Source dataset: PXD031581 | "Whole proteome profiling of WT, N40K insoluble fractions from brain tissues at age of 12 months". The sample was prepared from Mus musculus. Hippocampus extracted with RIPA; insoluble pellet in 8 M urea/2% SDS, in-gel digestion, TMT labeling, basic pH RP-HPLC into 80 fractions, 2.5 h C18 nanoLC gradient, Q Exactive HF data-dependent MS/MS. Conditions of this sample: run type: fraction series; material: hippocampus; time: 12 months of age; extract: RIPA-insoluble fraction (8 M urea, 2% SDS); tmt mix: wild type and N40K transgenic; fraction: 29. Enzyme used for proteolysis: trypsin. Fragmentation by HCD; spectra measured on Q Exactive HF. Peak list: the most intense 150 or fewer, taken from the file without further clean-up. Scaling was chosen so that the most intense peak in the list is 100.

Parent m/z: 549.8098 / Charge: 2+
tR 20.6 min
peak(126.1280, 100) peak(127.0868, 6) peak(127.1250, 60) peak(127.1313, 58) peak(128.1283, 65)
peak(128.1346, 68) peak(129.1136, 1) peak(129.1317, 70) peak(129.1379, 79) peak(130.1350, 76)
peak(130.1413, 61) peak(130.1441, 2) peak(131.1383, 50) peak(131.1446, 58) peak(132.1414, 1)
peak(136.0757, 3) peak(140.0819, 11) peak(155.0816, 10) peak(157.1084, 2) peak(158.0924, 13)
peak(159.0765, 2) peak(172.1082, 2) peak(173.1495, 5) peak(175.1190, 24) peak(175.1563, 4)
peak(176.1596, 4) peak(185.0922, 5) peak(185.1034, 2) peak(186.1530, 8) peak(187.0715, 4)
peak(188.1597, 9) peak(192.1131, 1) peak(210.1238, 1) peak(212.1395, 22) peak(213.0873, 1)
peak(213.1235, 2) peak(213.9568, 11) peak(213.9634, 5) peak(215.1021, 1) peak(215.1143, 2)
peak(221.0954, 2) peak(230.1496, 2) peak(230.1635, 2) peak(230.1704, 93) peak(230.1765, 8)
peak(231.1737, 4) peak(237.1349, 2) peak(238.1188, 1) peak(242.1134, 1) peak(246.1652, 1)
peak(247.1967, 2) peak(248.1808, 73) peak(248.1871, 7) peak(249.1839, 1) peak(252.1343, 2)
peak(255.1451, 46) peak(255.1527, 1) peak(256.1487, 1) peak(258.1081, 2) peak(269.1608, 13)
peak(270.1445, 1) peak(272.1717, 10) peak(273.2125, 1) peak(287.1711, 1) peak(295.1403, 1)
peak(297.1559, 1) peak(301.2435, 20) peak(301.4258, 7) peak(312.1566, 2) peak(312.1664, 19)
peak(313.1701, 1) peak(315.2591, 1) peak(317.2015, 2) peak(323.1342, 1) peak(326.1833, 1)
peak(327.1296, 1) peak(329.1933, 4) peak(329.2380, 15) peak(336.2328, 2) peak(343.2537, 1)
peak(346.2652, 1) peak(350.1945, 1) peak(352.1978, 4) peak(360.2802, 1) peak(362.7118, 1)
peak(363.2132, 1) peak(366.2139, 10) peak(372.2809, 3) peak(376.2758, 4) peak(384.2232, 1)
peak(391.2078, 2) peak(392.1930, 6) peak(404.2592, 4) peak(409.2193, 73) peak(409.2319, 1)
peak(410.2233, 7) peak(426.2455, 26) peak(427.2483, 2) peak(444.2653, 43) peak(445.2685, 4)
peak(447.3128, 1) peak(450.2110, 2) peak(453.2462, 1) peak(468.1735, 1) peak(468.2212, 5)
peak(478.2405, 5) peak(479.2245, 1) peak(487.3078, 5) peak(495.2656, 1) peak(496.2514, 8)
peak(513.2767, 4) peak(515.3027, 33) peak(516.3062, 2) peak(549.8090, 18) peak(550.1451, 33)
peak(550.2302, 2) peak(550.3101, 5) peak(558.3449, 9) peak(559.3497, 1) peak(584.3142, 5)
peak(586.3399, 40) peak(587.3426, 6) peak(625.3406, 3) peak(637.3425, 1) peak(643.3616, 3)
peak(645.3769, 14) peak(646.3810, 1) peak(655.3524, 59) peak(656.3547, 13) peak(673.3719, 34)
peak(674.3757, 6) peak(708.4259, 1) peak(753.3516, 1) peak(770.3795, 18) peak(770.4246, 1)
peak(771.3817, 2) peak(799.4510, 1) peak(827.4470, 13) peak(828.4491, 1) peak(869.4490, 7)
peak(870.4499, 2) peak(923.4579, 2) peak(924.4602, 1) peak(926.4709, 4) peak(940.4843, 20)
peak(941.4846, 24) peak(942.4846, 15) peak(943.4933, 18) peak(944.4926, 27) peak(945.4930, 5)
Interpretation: (+229.16)-VDAASPGPR
How sure: 99%
Modifications: a TMT 6/10/11-plex tag on the N-terminus
Theoretical neutral mass: 1097.6032 Da
Precursor error: +1.7 ppm
Share of listed intensity explained: 76%
Bonds covered: 8 of 8
Protein match: Bridge-like lipid transfer protein family member 1 (Bltp1, A2AAE1)
Observed mass: 1097.605 Da
Residues whose order the peaks leave open: none
Peak assignments:
126.13 reporter
127.09 internal PG-CO
127.13 reporter
127.13 reporter
128.13 reporter
128.13 reporter
129.11 immonium R
129.13 reporter
129.14 reporter
130.14 reporter
130.14 reporter
130.14 reporter
131.14 reporter
131.14 reporter
132.14 reporter isotope
155.08 internal PG
157.11 y(1)-H2O
158.09 y(1)-NH3
159.08 internal AS
175.12 y(1)
185.09 internal SP
187.07 internal DA
230.17 tag ion
231.17 tag ion isotope
242.11 internal SPG
252.13 internal PGP
255.15 y(2)-NH3
256.15 y(2)-NH3 isotope
258.11 internal DAA
272.17 y(2)
301.24 a(1)
312.17 y(3)-NH3
313.17 y(3)-NH3 isotope
329.19 y(3)
329.24 b(1)
409.22 y(4)-NH3
410.22 y(4)-NH3 isotope
426.25 y(4)
427.25 y(4) isotope
444.27 b(2)
445.27 b(2) isotope
487.31 a(3)
495.27 y(5)-H2O
496.25 y(5)-NH3
513.28 y(5)
515.30 b(3)
516.31 b(3) isotope
549.81 parent^2
550.31 parent^2 isotope
558.34 a(4)
559.35 a(4) isotope
584.31 y(6)
586.34 b(4)
587.34 b(4) isotope
637.34 y(7)-H2O
645.38 a(5)
646.38 a(5) isotope
655.35 y(7)
656.35 y(7) isotope
673.37 b(5)
674.38 b(5) isotope
753.35 y(8)-NH3
770.38 y(8)
770.42 b(6)
771.38 y(8) isotope
799.45 a(7)
827.45 b(7)
828.45 b(7) isotope